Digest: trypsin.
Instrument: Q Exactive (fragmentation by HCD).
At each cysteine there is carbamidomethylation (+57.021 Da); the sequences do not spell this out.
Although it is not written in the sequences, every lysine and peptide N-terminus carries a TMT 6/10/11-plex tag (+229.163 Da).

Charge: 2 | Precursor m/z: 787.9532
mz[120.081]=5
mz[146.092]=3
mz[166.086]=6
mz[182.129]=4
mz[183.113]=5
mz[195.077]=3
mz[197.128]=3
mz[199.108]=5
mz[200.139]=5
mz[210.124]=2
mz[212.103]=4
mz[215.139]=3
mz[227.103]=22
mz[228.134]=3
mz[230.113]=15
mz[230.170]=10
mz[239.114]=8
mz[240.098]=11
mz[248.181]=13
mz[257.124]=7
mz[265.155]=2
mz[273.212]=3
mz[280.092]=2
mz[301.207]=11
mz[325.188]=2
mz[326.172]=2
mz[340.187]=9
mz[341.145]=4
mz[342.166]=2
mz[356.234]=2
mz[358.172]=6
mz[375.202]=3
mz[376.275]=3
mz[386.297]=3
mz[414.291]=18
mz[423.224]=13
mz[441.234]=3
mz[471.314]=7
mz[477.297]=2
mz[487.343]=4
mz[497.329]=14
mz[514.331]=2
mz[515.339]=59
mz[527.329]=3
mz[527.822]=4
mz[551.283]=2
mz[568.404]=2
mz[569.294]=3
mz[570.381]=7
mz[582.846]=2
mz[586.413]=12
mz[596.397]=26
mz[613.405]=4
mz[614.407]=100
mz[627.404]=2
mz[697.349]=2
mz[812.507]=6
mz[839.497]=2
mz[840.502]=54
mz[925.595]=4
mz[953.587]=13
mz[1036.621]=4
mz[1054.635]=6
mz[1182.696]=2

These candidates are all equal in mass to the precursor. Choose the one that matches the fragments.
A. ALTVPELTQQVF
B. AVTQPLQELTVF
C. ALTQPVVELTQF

Candidate A.

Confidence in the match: confident, 99%
Fragment ions: 614.407 b4 | 515.339 b3 | 840.502 b6 | 596.397 b4-H2O | 227.103 internal-PE | 414.291 b2 | 230.113 internal-TQ | 497.329 b3-H2O | 953.587 b7 | 586.413 a4 | 301.207 b1 | 230.170 cleaved tag | 340.187 internal-PEL | 257.124 internal-QQ | 166.086 y1 | 812.507 a6 | 358.172 internal-TQQ | 1054.635 b8 | 120.081 imm F | 199.108 internal-PE-CO | 200.139 internal-QV-CO | 1036.621 b8-H2O | 212.103 internal-TQ-H2O | 925.595 a7 | 487.343 a3 | 375.202 y3-H2O | 273.212 a1 | 441.234 internal-PELT | 215.139 internal-LT | 386.297 a2 | 197.128 internal-VP | 569.294 internal-PELTQ | 228.134 internal-QV | 697.349 internal-PELTQQ | 265.155 y2 | 1182.696 b9 | 326.172 internal-VPE